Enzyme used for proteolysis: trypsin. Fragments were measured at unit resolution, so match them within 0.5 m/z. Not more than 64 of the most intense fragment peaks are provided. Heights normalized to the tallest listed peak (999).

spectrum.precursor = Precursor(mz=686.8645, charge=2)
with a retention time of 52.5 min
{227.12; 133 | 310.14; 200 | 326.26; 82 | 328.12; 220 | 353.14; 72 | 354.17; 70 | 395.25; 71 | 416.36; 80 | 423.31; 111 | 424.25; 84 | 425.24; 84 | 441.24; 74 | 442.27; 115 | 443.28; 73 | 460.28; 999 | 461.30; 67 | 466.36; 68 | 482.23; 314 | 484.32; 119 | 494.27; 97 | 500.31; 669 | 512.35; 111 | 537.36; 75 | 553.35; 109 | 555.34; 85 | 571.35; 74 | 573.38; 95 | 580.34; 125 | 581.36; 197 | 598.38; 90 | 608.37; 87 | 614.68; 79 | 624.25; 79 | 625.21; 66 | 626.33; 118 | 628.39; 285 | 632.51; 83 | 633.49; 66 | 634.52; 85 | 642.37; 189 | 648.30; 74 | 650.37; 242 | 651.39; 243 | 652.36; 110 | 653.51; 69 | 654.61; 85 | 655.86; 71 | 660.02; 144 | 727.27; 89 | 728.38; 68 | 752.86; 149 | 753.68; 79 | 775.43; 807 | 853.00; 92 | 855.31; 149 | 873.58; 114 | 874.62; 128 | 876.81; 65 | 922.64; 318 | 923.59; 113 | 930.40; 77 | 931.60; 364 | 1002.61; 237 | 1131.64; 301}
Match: QIEAGVFQPLDR
Estimated confidence: 0.99
Alternatives: -
Matched intensity: 39% | Observed mass: 1371.714 Da
Annotation: y6 at 775.43 | y4 at 500.31 | y8 at 931.60 | b5-NH3 at 482.23 | y10 at 1131.64 | y5 at 628.39 | y9 at 1002.61 | b6-NH3 at 581.36 | y7 at 874.62 | b6-H2O at 580.34 | b4 at 442.27 | b8 at 873.58 | b6 at 598.38 | b3-H2O at 353.14 | y8(2+) at 466.36